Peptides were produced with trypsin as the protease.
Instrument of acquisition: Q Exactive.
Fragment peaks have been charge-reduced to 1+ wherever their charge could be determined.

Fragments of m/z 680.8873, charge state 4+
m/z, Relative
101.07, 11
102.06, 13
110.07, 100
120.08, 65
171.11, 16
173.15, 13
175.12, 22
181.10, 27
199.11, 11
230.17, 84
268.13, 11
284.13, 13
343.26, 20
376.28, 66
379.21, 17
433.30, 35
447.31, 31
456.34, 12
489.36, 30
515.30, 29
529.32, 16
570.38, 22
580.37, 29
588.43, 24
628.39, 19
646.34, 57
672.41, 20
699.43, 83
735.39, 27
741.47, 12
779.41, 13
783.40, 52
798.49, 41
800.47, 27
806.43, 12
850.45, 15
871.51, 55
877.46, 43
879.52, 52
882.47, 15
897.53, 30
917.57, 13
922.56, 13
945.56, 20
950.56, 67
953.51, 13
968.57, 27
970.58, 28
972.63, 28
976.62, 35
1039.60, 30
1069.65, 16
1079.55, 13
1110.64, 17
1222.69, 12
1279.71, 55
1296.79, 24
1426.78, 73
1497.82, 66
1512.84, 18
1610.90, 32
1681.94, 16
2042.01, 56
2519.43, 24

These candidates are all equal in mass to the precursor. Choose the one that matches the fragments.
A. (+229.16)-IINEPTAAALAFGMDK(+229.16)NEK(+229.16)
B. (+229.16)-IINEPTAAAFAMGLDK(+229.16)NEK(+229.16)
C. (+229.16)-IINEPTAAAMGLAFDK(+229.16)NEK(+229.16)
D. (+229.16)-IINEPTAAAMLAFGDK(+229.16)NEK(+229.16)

(+229.16)-IINEPTAAALAFGMDK(+229.16)NEK(+229.16), option A.

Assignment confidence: 0.99
Fragment ions:
102.06,imm E
120.08,imm F
230.17,tag ion
343.26,b1
376.28,y1
456.34,b2
570.38,b3
699.43,b4
879.52,b6-H2O
897.53,b6
950.56,b7-H2O
968.57,b7
976.62,y4
1039.60,b8
1110.64,b9
1222.69,y6
1279.71,y7
1426.78,y8
1497.82,y9
1610.90,y10
1681.94,y11